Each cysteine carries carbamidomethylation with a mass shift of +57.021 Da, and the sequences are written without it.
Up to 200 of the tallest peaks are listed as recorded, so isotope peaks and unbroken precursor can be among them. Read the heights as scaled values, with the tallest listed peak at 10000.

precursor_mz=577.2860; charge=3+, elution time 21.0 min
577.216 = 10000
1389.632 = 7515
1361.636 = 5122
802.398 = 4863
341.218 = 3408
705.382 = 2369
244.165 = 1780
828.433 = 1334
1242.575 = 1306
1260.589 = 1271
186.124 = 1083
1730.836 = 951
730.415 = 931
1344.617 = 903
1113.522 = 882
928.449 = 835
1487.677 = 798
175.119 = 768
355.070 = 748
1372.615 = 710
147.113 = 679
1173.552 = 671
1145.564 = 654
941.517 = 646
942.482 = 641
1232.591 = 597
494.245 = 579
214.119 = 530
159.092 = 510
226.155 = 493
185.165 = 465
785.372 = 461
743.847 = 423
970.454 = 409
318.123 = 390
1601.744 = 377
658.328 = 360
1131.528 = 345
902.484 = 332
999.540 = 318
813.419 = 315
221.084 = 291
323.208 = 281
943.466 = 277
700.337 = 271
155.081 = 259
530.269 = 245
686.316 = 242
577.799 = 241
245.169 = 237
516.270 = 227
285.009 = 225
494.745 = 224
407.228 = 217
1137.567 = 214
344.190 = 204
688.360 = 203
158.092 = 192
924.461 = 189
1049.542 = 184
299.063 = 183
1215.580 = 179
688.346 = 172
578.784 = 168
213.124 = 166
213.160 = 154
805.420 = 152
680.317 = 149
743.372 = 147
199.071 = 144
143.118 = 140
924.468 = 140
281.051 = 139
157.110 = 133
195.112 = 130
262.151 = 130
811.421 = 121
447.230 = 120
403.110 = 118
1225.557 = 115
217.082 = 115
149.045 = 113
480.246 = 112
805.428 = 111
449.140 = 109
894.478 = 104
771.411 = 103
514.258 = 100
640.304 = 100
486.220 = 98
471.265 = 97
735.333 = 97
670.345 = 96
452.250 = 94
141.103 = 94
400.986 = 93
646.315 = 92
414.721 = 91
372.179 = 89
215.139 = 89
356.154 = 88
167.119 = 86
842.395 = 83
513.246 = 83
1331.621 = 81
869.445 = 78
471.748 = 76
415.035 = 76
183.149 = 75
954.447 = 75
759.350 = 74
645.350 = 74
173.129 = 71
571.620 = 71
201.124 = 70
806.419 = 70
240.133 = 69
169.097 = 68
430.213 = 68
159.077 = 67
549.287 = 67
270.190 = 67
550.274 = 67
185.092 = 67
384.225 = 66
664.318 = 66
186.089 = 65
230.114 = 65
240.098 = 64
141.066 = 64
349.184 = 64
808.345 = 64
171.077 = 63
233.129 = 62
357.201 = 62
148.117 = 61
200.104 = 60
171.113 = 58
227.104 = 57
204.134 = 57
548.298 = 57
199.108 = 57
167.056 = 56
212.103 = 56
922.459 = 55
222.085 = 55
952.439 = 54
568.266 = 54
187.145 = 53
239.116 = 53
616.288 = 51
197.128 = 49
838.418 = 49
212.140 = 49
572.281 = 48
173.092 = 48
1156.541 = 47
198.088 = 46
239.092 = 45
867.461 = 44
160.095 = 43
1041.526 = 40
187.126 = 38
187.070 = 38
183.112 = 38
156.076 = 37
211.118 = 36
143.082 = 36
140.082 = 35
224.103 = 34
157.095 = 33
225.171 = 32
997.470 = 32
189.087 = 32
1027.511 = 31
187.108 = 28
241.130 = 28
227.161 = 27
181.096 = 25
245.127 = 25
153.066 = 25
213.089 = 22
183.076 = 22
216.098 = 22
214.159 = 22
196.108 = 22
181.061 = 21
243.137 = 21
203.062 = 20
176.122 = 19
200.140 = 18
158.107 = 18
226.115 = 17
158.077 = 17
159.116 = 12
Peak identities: 1389.632 b11 | 1361.636 a11 | 802.398 b6 | 341.218 y3 | 244.165 y2 | 1242.575 b10-18 | 1260.589 b10 | 186.124 b3^2 | 928.449 y8 | 1372.615 b11-17 | 147.113 y1 | 1173.552 b9 | 1145.564 a9 | 1232.591 a10 | 494.245 b8^2 | 159.092 immonium W | 226.155 y2-18 | 785.372 b6-17 | 743.847 b12^2 | 970.454 b8-17 | 323.208 y3-18 | 686.316 b11-18^2 | 245.169 y2+i | 494.745 b8^2+i | 344.190 b5^2 | 158.092 internal GQ-28 | 743.372 y6 | 199.071 internal SE-18 | 195.112 internal PP | 217.082 internal SE | 735.333 b12-17^2 | 670.345 b5-17 | 452.250 y4-18 | 215.139 internal IT | 167.119 internal PP-28 | 842.395 b7-17 | 430.213 b7^2 | 270.190 b2 | 186.089 internal GQ | 148.117 y1+i | 171.113 y3^2 | 227.104 internal EP | 199.108 internal EP-28 | 187.145 internal IT-28 | 197.128 internal IT-18 | 1156.541 b9-17 | 160.095 immonium W+i | 189.087 internal SE-28 | 227.161 y2-18+i
Top hit: RITCRN(deam)GQWSEPPK, very strong
Modified residues: deamidation on N6
Molecular formula: C73H116N24O23S
Theoretical neutral mass: 1728.8366 Da
Precursor mass error: -0.2 ppm
Explained intensity: 51%
Order not fixed by the main ion series: R1-I2, C4-R5

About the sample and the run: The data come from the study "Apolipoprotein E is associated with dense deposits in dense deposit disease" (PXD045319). Sample from Homo sapiens. The protease here was trypsin.